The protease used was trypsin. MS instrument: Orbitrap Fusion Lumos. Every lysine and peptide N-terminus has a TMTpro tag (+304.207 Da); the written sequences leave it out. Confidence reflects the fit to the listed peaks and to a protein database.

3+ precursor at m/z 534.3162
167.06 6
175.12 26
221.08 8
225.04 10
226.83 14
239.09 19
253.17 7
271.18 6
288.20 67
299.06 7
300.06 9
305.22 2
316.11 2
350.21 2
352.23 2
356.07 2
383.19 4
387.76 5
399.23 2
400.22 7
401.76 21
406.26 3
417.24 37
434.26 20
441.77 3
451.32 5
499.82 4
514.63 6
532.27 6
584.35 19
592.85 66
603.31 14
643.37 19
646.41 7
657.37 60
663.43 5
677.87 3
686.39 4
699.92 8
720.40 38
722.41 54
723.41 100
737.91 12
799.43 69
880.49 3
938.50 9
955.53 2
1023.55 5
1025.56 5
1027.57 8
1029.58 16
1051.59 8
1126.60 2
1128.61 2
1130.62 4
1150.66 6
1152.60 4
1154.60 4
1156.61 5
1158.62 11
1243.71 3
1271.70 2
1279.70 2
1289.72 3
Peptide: EVLRPVADELR
Reliability: 0.99
Elemental formula: C64[13C]7H122N18[15N]2O21
Theoretical neutral mass: 1599.9269 Da
Error: -0.1 ppm
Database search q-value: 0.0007
Precursor neutral mass: 1599.927 Da
Residues the ladder does not order: V2-L3, P5-V6
Labelled peaks: 175.12 = y_1, 271.18 = y_2-NH3, 288.20 = y_2, 305.22 = intact tag, 316.11 = internal-ADE, 383.19 = internal-PVAD, 399.23 = y_3-H2O, 400.22 = y_7(2+), 401.76 = b_4(2+), 406.26 = a_1, 417.24 = y_3, 434.26 = b_1, 441.77 = b_5-NH3(2+), 499.82 = b_6(2+), 532.27 = y_4, 584.35 = y_10(2+), 592.85 = b_8(2+), 603.31 = y_5, 646.41 = b_3, 657.37 = b_9(2+), 799.43 = y_7, 938.50 = y_8-NH3, 955.53 = y_8, 1051.59 = y_9-NH3, 1150.66 = y_10-NH3